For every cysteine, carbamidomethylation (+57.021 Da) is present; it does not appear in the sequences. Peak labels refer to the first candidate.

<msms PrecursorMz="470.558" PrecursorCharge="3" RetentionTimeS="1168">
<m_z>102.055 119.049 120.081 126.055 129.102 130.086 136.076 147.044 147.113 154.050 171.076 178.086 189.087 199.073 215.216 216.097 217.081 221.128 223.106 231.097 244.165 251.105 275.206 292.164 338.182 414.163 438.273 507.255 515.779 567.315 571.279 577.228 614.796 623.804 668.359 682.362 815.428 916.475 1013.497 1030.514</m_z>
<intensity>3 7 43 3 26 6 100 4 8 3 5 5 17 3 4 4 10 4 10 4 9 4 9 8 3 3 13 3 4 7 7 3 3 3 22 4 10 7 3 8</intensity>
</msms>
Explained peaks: 147.113 -> y1, 275.206 -> y2, 438.273 -> y3, 567.315 -> y4, 668.359 -> y5, 815.428 -> y6, 916.475 -> y7, 1030.514 -> y8, 623.804 -> y10++, 251.105 -> b2, 129.102 -> y1-H2O, 130.086 -> y1-NH3, 1013.497 -> y8-NH3, 507.255 -> y8-NH3++, 571.279 -> y9-H2O++, 614.796 -> y10-H2O++, 577.228 -> b5-H2O, 223.106 -> a2, 189.087 -> internal SE-CO, 199.073 -> internal SE-H2O, 216.097 -> internal NT, 217.081 -> internal SE, 231.097 -> internal TE, 292.164 -> internal YK, 102.055 -> immonium E, 120.081 -> immonium F, 136.076 -> immonium Y
Candidate sequences:
- YSENTFTEYKK, confident
Chemical formula: C64H92N14O22
Calculated monoisotopic mass: 1408.6511 Da
Explained intensity: 85%
Backbone bonds with an ion: 10 of 10
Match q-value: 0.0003
Observed mass: 1408.652 Da
Specificity: one end was not made by the enzyme

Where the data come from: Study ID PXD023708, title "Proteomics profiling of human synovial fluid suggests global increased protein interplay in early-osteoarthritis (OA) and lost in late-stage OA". The sample was sourced from Homo sapiens. Sample conditions: material: synovial fluid; clinical group: knee osteoarthritis. Proteolytic enzyme: trypsin. Fragmentation was carried out by HCD, with Q Exactive HF-X as the instrument.